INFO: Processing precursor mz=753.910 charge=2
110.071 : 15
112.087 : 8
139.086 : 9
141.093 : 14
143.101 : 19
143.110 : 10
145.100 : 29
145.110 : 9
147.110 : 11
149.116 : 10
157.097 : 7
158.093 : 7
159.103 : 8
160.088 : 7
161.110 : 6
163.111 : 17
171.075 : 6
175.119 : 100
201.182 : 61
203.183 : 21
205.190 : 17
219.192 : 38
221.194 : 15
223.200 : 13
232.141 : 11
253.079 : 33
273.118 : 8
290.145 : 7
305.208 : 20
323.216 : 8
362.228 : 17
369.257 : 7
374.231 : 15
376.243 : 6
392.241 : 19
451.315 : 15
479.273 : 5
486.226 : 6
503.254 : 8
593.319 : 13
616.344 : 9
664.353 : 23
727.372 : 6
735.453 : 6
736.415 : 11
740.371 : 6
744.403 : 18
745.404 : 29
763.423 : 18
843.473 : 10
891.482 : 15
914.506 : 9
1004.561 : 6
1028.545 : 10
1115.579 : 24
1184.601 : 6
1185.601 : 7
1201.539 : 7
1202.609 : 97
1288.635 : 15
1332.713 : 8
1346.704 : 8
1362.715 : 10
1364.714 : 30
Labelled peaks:
| m/z | ion |
|---|---|
| 175.119 | y1 |
| 290.145 | y2 |
| 503.254 | y4 |
| 616.344 | y5 |
| 744.403 | y6 |
| 843.473 | y7 |
| 914.506 | y8 |
| 1028.545 | y9 |
| 1115.579 | y10 |
| 392.241 | b1 |
| 479.273 | b2 |
| 593.319 | b3 |
| 664.353 | b4 |
| 763.423 | b5 |
| 891.482 | b6 |
| 1004.561 | b7 |
| 1332.713 | b10 |
| 158.093 | y1-NH3 |
| 273.118 | y2-NH3 |
| 486.226 | y4-NH3 |
| 727.372 | y6-NH3 |
| 745.404 | precursor-NH3++ |
| 112.087 | Imm-R-NH3 |
Top hit: (itraq8)-SSNAVQLNVDR 99%
Mods: an iTRAQ 8-plex tag on the N-terminus; Chemical formula: C55[13C]7H107N20[15N]O22; Calculated monoisotopic mass: 1505.8105 Da; Share of listed intensity explained: 35%; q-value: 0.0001; Taxon: Penaeus vannamei; Cleavage: one end was not made by the enzyme; Stretches of unproven order: N8-V9

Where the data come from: The biological source of the sample is Penaeus vannamei. Recorded for this sample: material: hepatopancreas; treatment: white spot syndrome virus infection; time: 12 h post infection. Enzymatic digestion was performed using trypsin. Analysis was carried out on Q Exactive HF.